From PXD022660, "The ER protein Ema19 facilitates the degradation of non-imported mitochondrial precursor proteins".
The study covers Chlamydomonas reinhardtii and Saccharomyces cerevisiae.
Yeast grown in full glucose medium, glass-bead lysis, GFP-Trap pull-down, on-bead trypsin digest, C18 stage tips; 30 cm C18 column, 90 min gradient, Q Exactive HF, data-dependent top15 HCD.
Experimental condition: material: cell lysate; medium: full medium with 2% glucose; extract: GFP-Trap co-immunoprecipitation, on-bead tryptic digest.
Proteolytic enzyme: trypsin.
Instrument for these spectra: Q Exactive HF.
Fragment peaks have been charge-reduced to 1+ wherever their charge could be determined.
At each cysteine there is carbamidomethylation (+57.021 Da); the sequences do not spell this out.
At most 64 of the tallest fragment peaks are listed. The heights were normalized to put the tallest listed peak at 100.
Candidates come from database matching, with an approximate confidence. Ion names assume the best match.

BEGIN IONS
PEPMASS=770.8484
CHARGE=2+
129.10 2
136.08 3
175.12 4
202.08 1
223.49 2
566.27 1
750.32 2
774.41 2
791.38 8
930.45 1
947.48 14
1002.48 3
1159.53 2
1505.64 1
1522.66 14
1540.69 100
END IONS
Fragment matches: y1 +R at 175.12 | y5 at 566.27 | y7 +PQ at 791.38 | y8 +R at 947.48 | b2 +NS at 202.08 | b6 at 750.32 | y8-NH3 at 930.45 | y10-NH3 at 1159.53 | parent at 1540.69 | immonium Y at 136.08
Peptide call: NSYNDRPQGGNYR (confidence 90%)
Modified residues: none
Calculated mass: 1539.6815 Da
Share of listed intensity explained: 86%
Cleavages seen: 5 of 12
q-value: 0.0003
Protein: ATP-dependent RNA helicase DBP2 (DBP2, P24783)
Organism: Saccharomyces cerevisiae